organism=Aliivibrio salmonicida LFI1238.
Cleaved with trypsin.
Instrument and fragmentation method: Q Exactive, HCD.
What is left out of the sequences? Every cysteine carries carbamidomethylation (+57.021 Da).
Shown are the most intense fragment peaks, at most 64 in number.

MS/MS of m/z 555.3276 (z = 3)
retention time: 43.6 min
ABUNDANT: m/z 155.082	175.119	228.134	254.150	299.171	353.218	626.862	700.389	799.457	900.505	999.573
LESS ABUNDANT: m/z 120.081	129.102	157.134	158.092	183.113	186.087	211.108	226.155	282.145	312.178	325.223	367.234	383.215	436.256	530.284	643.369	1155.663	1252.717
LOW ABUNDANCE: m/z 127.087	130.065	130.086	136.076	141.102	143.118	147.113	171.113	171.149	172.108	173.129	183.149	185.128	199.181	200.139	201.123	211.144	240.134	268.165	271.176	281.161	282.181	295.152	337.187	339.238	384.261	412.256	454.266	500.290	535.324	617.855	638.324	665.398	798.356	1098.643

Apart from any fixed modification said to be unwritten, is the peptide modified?
No modification to report.

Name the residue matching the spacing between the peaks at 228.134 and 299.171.
The gap comes to 71.037. The residue that fits is alanine (A), residue mass 71.037.

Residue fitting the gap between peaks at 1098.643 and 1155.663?
The interval measures 57.020 and matches glycine (G), residue mass 57.021.

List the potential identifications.
INALPGVVTVGLFAHR
Conf.: confident

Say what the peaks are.
ion	m/z
y1	175.119
y2	312.178
y3	383.215
y4	530.284
y5	643.369
y6	700.389
y7	799.457
y8	900.505
y9	999.573
y9 2+	500.290
y10	1098.643
y11	1155.663
y12	1252.717
y12 2+	626.862
b2	228.134
b3	299.171
b4	412.256
b7	665.398
y1-NH3	158.092
y2-NH3	295.152
y12-H2O 2+	617.855
b2-NH3	211.108
b3-H2O	281.161
b3-NH3	282.145
a2	200.139
a3	271.176
a4	384.261
int. PG-CO	127.087
int. GL-CO	143.118
int. PG	155.082
int. AL-CO	157.134
int. GL	171.113
int. VT-CO	173.129
int. VT-H2O	183.113
int. LP-CO	183.149
int. AL	185.128
int. NA	186.087
int. VT	201.123
int. LP	211.144
int. PGV	254.150
int. LPG	268.165
int. ALP	282.181
int. PGVV	353.218
int. LPGV	367.234
int. PGVVT	454.266
F immonium	120.081

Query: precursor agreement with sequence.
Calc. m/z 555.3263, error +2.4 ppm.

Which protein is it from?
Ribose-5-phosphate isomerase A (rpiA, B6EKP6), residues 186 to 201.

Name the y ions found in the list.
y1, y2, y3, y4, y5, y6, y7, y8, y9, y10, y11 and y12.

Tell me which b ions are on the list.
b2, b3, b4 and b7.